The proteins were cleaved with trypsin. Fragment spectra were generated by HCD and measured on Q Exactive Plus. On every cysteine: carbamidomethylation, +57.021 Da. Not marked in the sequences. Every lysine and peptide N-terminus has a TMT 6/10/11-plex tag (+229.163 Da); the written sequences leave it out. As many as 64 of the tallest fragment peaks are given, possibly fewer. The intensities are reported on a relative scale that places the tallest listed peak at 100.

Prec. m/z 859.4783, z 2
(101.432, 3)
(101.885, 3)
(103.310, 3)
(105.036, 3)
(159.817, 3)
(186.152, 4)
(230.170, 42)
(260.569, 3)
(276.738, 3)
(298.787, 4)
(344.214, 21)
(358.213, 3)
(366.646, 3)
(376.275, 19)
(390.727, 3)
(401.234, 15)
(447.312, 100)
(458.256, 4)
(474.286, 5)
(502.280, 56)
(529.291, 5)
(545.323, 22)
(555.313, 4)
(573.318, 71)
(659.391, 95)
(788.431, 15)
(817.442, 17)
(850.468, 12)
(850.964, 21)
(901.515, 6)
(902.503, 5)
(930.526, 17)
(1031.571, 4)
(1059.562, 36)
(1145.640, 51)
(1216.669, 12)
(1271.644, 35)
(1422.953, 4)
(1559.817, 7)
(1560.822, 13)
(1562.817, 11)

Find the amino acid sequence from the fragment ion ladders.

Precursor m/z 859.4783 at 2+ works out to 1716.942 Da neutral mass.

From the C-terminus, the y series, with water plus one proton (19.018) as its origin:
y1 376.275: +357.257 = K(+229.16)
y2 447.312: +71.037 = A
y4 659.391: +212.079 = perhaps D + P (order unknown)
y5 788.431: +129.040 = E
y6 901.515: +113.084 = L/I
y8 1145.640: +244.125 = perhaps F + P, or L/I + M (order unknown)
y9 1216.669: +71.029 = A
Intact peptide (MH+) less the final y ion: 501.28 = a gap, not read here

b-ion series, N-terminus onward, starting at 1.007 (a proton):
b1 344.214: +343.207 = N with the terminal +229.16
b2 401.234: +57.020 = G
b3 502.280: +101.046 = T
b4 573.318: +71.038 = A
b6 817.442: +244.124 = perhaps F + P, or L/I + M (order unknown)
b7 930.526: +113.084 = L/I
b8 1059.562: +129.036 = E
b10 1271.644: +212.082 = perhaps D + P (order unknown)
Step from the final b ion to the whole peptide (MH+ - H2O): 428.29 = perhaps A + K(+229.16) (order unknown)

These singly charged ions give only part of the sequence: NGTA<244.124>LE<212.082>AK. Mass does not tell L from I, so L stands for either.

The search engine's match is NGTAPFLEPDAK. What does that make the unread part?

244.124: PF, 244.121 by calculation
212.082: PD, 212.080 by calculation
Peptide mass: 1716.945 Da (calculated).

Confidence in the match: 99%
Ion assignments: intact tag 230.170 | b_1 344.214 | int. PFL 358.213 | y_1 376.275 | b_2 401.234 | y_2 447.312 | a_3 474.286 | b_3 502.280 | a_4 545.323 | b_4-H2O 555.313 | b_4 573.318 | y_4 659.391 | y_5 788.431 | b_6 817.442 | parent-H2O++ 850.468 | parent-NH3++ 850.964 | y_6 901.515 | b_7 930.526 | y_7-NH3 1031.571 | b_8 1059.562 | y_8 1145.640 | y_9 1216.669 | b_10 1271.644